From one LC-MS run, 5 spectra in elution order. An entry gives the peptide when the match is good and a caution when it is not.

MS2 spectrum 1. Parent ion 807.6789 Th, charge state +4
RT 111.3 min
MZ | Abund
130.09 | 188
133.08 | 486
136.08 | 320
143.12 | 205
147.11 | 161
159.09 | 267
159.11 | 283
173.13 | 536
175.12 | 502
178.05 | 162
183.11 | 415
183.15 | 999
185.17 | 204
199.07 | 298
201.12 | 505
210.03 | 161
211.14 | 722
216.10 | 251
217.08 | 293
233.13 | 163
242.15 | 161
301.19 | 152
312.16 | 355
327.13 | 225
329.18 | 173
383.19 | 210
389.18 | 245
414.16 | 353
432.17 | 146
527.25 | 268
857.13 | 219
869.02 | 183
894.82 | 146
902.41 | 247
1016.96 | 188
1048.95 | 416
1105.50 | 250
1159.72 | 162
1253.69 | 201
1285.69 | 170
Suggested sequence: LSESGAIMTDLEEN[Deamidated]PKKPIEDVLLSSVRR (0.50); else LSESGAIMTDLEENPKKPIEDVLLSSVRR at M+1 (0.10); else another sequence or form (0.40)
Observed mass: 3226.686 Da
Annotation, taking the likeliest candidate: y1+ +R = 175.12 | y15++ = 869.02 | y22++ = 1285.69 | b2+ +LS = 201.12 | b2-H2O+ = 183.11 | b3-H2O+ = 312.16 | b6-H2O+ = 527.25 | a2+ = 173.13 | int SGA = 216.10 | int GAI = 242.15 | int SGAI = 329.18

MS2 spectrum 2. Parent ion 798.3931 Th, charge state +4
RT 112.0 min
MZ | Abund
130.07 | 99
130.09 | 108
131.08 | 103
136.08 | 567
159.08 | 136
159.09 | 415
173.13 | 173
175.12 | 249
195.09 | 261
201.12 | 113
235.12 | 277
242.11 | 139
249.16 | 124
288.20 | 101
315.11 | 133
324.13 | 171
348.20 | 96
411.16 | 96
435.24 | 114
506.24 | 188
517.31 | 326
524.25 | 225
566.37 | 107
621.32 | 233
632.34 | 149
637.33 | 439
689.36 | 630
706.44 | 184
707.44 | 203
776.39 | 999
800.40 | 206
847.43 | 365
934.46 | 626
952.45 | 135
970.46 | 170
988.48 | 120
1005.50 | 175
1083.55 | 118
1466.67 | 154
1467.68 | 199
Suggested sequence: GHESIIYSTIWSPHIPGC[Carbamidomethyl]FASASGDQTLR at M+3 (0.99)
Calculated monoisotopic mass: 3186.5193 Da
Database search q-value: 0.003
Source protein: Peroxisomal targeting signal 2 receptor (PEX7, O00628)
Observed mass: 3189.543 Da (M+3 peak)
Order taken from the database: G1-H2, S8-T9, I10-I15, P16-F19, Q26-T27
Annotation: y1+ +R = 175.12 | y2+ +L = 288.20 | y4+ +QT = 517.31 | y5+ +D = 632.34 | y6+ +G = 689.36 | y7+ +S = 776.39 | y8+ +A = 847.43 | y9+ +S = 934.46 | y10+ +A = 1005.50 | y14+ = 1466.67 | b2+ +GH = 195.09 | b3+ +E = 324.13 | b4+ +S = 411.16 | b5+ +I = 524.25 | b6+ +I = 637.33 | b7+ +Y = 800.40 | b9+ +ST = 988.48 | b5-H2O+ = 506.24 | b9-H2O+ = 970.46 | b10-H2O+ = 1083.55 | int AS-CO = 131.08 | int AS = 159.08 | int SI-CO = 173.13 | int SI = 201.12 | int PH = 235.12 | int PGC[Carbamidomethyl] = 315.11 | int PHI = 348.20 | int SPHI = 435.24 | imm. Y = 136.08 | imm. W = 159.09 | y14+ iso1 = 1467.68

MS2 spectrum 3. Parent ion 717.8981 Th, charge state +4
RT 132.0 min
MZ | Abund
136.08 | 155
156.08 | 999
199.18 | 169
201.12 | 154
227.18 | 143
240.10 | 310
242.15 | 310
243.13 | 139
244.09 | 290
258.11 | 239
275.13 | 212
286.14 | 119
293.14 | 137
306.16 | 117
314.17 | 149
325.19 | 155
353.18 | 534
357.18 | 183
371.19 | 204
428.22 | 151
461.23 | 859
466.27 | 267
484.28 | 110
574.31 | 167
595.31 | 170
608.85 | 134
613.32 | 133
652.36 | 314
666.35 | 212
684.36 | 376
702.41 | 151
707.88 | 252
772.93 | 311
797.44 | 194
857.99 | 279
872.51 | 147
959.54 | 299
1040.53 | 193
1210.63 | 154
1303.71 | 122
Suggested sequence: EQLLEALQDLGLLQSGSISGLKIPAHH at M+1 (0.99)
Calculated monoisotopic mass: 2866.5553 Da
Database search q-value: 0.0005
Source protein: U8 snoRNA-decapping enzyme (NUDT16, Q96DE0)
Observed mass: 2867.563 Da (M+1 peak)
Order taken from the database: E1-Q2, Q8-D9, L13-Q14, G16-I18, G20-L21, P24-A25
Annotation: y1+ +H = 156.08 | y2+ +H = 293.14 | y4+ +PA = 461.23 | y5+ +I = 574.31 | y6+ +K = 702.41 | y8+ +GL = 872.51 | y9+ +S = 959.54 | y12++ +GSI = 608.85 | y13+ +S = 1303.71 | y13++ = 652.36 | y15++ +LQ = 772.93 | y17++ +GL = 857.99 | b2+ +EQ = 258.11 | b3+ +L = 371.19 | b4+ +L = 484.28 | b5+ +E = 613.32 | b6+ +A = 684.36 | b7+ +L = 797.44 | b9+ +QD = 1040.53 | b11+ +LG = 1210.63 | y2-H2O+ = 275.13 | y14-NH3++ = 707.88 | b2-H2O+ = 240.10 | b3-H2O+ = 353.18 | b4-H2O+ = 466.27 | b5-H2O+ = 595.31 | b6-H2O+ = 666.35 | int LL-CO = 199.18 | int SI = 201.12 | int LL = 227.18 | int QL = 242.15 | int LE = 243.13 | int QD = 244.09 | int DLG = 286.14 | int PAH = 306.16 | int LEA = 314.17 | int LQD = 357.18 | int ALQD = 428.22

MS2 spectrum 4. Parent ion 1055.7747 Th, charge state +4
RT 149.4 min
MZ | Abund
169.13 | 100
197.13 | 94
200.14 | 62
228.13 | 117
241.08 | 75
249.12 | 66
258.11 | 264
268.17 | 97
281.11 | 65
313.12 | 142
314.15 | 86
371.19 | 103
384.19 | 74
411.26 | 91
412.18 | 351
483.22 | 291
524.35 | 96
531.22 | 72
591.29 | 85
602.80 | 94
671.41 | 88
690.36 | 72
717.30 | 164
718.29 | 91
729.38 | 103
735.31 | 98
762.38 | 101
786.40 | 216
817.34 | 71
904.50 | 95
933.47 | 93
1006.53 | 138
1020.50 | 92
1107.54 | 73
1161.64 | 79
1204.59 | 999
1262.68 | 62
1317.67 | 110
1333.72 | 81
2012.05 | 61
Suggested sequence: EFGTNWPVYMTKPDGTYIVMTVQELLPSSFGPEDLQK at M+2 (0.60); else another sequence or form (0.40)
Observed mass: 4219.070 Da (M+2 peak)
Annotation: y6+ = 729.38 | y7+ +G = 786.40 | y8+ +F = 933.47 | y9+ +S = 1020.50 | y10+ +S = 1107.54 | y11+ +P = 1204.59 | y11++ = 602.80 | y12+ +L = 1317.67 | b6+ = 735.31 | b5-H2O+ = 531.22 | b6-H2O+ = 717.30 | a2+ = 249.12 | int PV-CO = 169.13 | int PV = 197.13 | int VQ-CO = 200.14 | int VQ = 228.13 | int QE = 258.11 | int QEL = 371.19 | int LLPS = 411.26

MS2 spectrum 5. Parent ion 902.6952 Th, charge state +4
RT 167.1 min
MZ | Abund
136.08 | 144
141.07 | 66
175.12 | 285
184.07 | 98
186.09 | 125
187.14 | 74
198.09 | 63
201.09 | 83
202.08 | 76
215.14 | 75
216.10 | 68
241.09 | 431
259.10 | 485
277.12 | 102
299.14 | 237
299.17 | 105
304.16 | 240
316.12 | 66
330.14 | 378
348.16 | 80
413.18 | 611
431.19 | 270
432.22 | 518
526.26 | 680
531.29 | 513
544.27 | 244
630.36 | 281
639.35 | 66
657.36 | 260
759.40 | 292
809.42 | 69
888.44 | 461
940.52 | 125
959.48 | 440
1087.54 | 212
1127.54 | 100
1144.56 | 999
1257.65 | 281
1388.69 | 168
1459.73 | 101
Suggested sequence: [Carbamyl]-ASGATILSTLANLEGEETFEAAMLGQAEEVVQER (0.90)
Calculated monoisotopic mass: 3606.7359 Da
Precursor error: +4.4 ppm
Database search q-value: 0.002
Source protein: T-complex protein 1 subunit alpha (TCP1, P17987)
Observed mass: 3606.752 Da
Order taken from the database: A1-S2, S8-A21
Annotation: y1+ +R = 175.12 | y2+ +E = 304.16 | y3+ +Q = 432.22 | y4+ +V = 531.29 | y5+ +V = 630.36 | y6+ +E = 759.40 | y7+ +E = 888.44 | y8+ +A = 959.48 | y9+ +Q = 1087.54 | y10+ +G = 1144.56 | y11+ +L = 1257.65 | y12+ +M = 1388.69 | y13+ +A = 1459.73 | b2+ +[Carbamyl]-AS = 202.08 | b3+ +G = 259.10 | b4+ +A = 330.14 | b5+ +T = 431.19 | b6+ +I = 544.27 | b7+ +L = 657.36 | y10-NH3+ = 1127.54 | b2-H2O+ = 184.07 | b3-H2O+ = 241.09 | b5-H2O+ = 413.18 | b6-H2O+ = 526.26 | b7-H2O+ = 639.35 | b10-H2O+ = 940.52 | int AN = 186.09 | int TI-CO = 187.14 | int SGA-H2O = 198.09 | int EA = 201.09 | int TI = 215.14 | int SGA = 216.10 | int FE = 277.12 | int LAN = 299.17 | int EGE = 316.12 | int FEA = 348.16

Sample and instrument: This one is from Homo sapiens. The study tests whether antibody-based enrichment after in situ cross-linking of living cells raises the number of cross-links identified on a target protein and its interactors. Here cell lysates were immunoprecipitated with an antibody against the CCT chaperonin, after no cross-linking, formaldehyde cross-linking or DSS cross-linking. Sample conditions: material: cells; treatment: in situ cross-linking with DSS; extract: anti-CCT antibody immunoprecipitation. Enzyme used for proteolysis: trypsin. Instrument = Q Exactive HF; fragmentation = HCD.